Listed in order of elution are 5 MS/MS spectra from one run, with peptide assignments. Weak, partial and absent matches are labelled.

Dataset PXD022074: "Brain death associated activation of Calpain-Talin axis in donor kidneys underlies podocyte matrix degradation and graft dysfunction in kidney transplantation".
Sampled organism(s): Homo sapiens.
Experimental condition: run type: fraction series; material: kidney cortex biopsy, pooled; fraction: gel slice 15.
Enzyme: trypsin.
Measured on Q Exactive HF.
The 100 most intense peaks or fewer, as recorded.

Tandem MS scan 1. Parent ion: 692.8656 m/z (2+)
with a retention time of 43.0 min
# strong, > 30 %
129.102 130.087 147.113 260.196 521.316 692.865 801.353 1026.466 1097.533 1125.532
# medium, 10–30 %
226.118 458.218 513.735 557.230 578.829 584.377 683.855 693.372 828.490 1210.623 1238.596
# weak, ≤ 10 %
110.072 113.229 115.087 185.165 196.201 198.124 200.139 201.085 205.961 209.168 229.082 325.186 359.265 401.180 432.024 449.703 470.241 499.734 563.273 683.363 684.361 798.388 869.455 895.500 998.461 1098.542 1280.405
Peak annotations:
  147.113 y1 +K
  260.196 y2 +I
  359.265 y3 +V
  584.377 y5 +PQ
  828.490 y7 +PF
  521.316 y9++ +GR
  578.829 y10++ +D
  229.082 b2 +[Acetyl]-AD
  557.230 b5 +DGR
  801.353 b7 +PF
  401.180 b7++
  449.703 b8++ +P
  1026.466 b9 +Q
  513.735 b9++
  1125.532 b10 +V
  563.273 b10++
  129.102 y1-H2O
  130.087 y1-NH3
  201.085 a2
  1097.533 a10
  683.855 precursor-H2O++
  692.865 precursor++
  198.124 int(PQ-CO)
  226.118 int(PQ)
  325.186 int(PQV)
  470.241 int(PFPQ)
  684.361 precursor-H2O++ M+1
  693.372 precursor++ M+1
  1098.542 a10 M+1
Rank 1: [Acetyl]-ADDGRPFPQVIK (medium, 80%) or something unlisted (very low, 20%)

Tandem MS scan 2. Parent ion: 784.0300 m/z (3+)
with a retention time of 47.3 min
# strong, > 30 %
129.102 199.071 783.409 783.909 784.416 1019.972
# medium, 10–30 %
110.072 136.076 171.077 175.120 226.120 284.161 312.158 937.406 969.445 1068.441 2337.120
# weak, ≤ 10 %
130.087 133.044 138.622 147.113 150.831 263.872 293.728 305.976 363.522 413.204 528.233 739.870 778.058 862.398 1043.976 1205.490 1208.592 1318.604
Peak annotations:
  147.113 y1 +K
  937.406 y9
  1068.441 y10 +M
  1318.604 y12 +IH
  862.398 y15++ +YNK
  969.445 y17++ +DV
  1019.972 y18++ +T
  199.071 b2 +[Delta:H(2)C(2)]-DG
  312.158 b3 +L
  413.204 b4 +T
  528.233 b5 +D
  129.102 y1-H2O
  130.087 y1-NH3
  171.077 a2
  284.161 a3
  110.072 imm(H)
  133.044 imm(C(cam))
  136.076 imm(Y)
Rank 1: [Delta:H(2)C(2)]-DGLTDVYNKIHMGSC[Carbamidomethyl]AENTAK (fairly high, 85%) or something unlisted (very low, 15%)
Bonds covered: 9 of 20

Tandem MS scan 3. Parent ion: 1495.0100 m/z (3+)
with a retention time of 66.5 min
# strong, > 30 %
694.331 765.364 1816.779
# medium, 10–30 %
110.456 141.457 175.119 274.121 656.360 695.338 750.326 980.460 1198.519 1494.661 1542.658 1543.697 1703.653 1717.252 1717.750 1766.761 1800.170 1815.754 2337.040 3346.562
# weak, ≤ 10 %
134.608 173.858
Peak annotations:
  175.119 y1 +R
  694.331 y5
  765.364 y6 +A
  980.460 y8 +SQ
  1198.519 y10 +SM
  1542.658 y14
  1815.754 y16 +LC[Carbamidomethyl]
  274.121 b2 +LC[Carbamidomethyl]
  750.326 b7
  695.338 y5 M+1
Rank 1: LC[Carbamidomethyl]GSGFQSIVN[Deamidated]GC[Carbamidomethyl]QEIC[Carbamidomethyl]VKEAEVVLC[Carbamidomethyl]GGTESMSQAPYC[Carbamidomethyl]VR selected as M+2 (low, 40%) or LC[Carbamidomethyl]GSGFQSIVNGC[Carbamidomethyl]QEIC[Carbamidomethyl]VKEAEVVLC[Carbamidomethyl]GGTESMSQAPYC[Carbamidomethyl]VR selected as M+3 (very low, 15%) or something unlisted (low, 45%)
Either deamidation, or the instrument picked a heavier isotope.

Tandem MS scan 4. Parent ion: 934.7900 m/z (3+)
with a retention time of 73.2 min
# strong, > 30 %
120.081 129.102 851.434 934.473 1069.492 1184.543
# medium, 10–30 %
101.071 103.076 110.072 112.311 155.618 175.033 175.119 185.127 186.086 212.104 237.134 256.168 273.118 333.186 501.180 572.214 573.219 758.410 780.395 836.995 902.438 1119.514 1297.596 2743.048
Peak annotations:
  175.119 y1 +R
  333.186 y3 +GT
  780.395 y7
  851.434 y8 +A
  1069.492 y10 +SM
  1184.543 y11 +D
  1297.596 y12 +I
  186.086 int(GQ)
  273.118 int(SGQ)
  101.071 imm(Q)
  120.081 imm(F)
Rank 1: GEIKLC[Carbamidomethyl]DFGVSGQLIDSMANSFVGTR selected as M+1 (fairly high, 85%) or GEIKLC[Carbamidomethyl]DFGVSGQ[Deamidated]LIDSMANSFVGTR (very low, 5%)
Either deamidation, or the instrument picked a heavier isotope.
Formula: C120H193N33O40S2; Bonds covered: 7 of 25

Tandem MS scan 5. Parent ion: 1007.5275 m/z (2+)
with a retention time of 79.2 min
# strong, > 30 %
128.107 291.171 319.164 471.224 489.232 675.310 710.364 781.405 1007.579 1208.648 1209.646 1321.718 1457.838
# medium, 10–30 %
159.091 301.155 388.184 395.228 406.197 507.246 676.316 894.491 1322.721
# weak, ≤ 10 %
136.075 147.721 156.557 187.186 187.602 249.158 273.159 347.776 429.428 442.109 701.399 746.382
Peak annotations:
  395.228 y3 +TFK
  710.364 y6 +SLD
  781.405 y7 +A
  894.491 y8 +L
  1208.648 y12
  1321.718 y13 +I
  319.164 b2 +[Acetyl]-LY
  406.197 b3 +S
  507.246 b4 +T
  301.155 b2-H2O
  388.184 b3-H2O
  489.232 b4-H2O
  675.310 b5-H2O
  128.107 a1
  291.171 a2
  136.075 imm(Y)
  159.091 imm(W)
  676.316 b5-H2O M+1
  1209.646 y12 M+1
  1322.721 y13 M+1
Rank 1: [Acetyl]-LYSTWIGGSILASLDTFK (fairly high, 90%)
Formula: C95H144N20O28; Bonds covered: 9 of 17